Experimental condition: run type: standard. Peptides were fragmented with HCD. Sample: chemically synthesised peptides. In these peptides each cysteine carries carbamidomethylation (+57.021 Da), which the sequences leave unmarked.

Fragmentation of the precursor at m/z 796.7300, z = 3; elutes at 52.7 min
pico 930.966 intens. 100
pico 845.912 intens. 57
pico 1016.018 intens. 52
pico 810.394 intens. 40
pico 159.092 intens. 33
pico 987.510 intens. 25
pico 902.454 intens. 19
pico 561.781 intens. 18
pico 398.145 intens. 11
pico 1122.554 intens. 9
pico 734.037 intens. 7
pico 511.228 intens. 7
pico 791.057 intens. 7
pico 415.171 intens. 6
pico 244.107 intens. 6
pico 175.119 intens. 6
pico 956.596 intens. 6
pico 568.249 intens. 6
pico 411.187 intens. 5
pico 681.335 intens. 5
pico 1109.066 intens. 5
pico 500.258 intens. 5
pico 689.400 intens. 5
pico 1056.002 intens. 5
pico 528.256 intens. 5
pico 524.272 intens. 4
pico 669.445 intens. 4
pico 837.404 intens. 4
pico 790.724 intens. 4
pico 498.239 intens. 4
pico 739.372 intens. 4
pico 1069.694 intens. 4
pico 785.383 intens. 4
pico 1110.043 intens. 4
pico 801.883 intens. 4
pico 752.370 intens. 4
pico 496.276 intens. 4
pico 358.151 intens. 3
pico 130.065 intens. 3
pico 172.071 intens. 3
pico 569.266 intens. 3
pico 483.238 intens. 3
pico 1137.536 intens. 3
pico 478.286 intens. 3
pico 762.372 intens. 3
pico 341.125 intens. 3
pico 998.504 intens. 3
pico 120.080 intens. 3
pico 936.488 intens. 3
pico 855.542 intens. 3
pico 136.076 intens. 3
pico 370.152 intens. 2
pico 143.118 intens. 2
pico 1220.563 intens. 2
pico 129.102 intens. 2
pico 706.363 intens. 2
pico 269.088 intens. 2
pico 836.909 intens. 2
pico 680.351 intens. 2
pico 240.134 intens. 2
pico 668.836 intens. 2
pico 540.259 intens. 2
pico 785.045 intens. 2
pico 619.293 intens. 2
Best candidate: GNWGLGIAPWVDGESELEFRR - 99%
Mods: none
Formula: C108H158N30O32
Intensity explained: 82%
Bond coverage: 12 of 20
Fragment annotation: 930.966 y(16)^2 | 845.912 y(14)^2 | 1016.018 y(18)^2 | 810.394 y(13)^2 | 159.092 W immonium | 987.510 y(17)^2 | 902.454 y(15)^2 | 561.781 y(9)^2 | 398.145 b(4)-NH3 | 1122.554 y(9) | 511.228 b(5)-NH3 | 791.057 parent-NH3^3 | 415.171 b(4) | 244.107 int WG | 175.119 y(1) | 568.249 b(6)-NH3 | 681.335 b(7)-NH3 | 1109.066 y(19)^2 | 500.258 a(5) | 528.256 b(5) | 837.404 y(14)-NH3^2 | 790.724 parent-H2O^3 | 801.883 y(13)-NH3^2 | 752.370 b(8)-NH3 | 358.151 b(3) | 172.071 b(2) | 478.286 y(3) | 341.125 b(3)-NH3 | 120.080 F immonium | 936.488 y(7) | 1220.563 y(10)-NH3 | 836.909 y(14)-H2O^2 | 680.351 b(7)-H2O | 619.293 y(10)^2